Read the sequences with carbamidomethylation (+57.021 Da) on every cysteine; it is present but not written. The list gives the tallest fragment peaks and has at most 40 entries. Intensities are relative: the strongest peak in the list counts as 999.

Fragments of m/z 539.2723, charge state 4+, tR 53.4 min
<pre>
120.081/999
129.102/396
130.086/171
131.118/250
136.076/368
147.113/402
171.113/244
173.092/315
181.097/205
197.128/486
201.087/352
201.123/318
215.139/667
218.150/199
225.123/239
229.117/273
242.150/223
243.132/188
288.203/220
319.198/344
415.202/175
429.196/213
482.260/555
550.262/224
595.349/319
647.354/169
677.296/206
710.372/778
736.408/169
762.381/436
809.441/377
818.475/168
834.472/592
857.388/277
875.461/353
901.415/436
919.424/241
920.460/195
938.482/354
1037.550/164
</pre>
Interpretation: EIFDSRGNPTVEVDLYTAK
Posterior probability: 99%
Lower-ranked matches: n/a
Mods: none | Elemental formula: C95H148N24O33 | Precursor error: -1.8 ppm | Observed mass: 2153.060 Da
Marked peaks: 120.081 is immonium F; 129.102 is y1-H2O+; 130.086 is y1-NH3+; 136.076 is immonium Y; 147.113 is y1+; 173.092 is internal-TA; 201.123 is y2-NH3+; 215.139 is a2+; 218.150 is y2+; 225.123 is b2-H2O+; 229.117 is internal-VE; 243.132 is b2+; 319.198 is y3+; 415.202 is internal-SRGN; 482.260 is y4+; 550.262 is b10-H2O++; 595.349 is y5+; 710.372 is y6+; 809.441 is y7+; 901.415 is b8-H2O+; 919.424 is b8+; 938.482 is y8+; 1037.550 is y9+

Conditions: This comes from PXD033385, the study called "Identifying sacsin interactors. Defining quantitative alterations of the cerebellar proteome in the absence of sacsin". The study covers Homo sapiens and Mus musculus. Sample details: strain: C57BL/6; material: cerebellum; genotype: Sacs knockout; extract: whole tissue lysate (8 M urea); method: Orbitrap Exploris 480. Digestion was done with trypsin. Precursor fragmentation: HCD.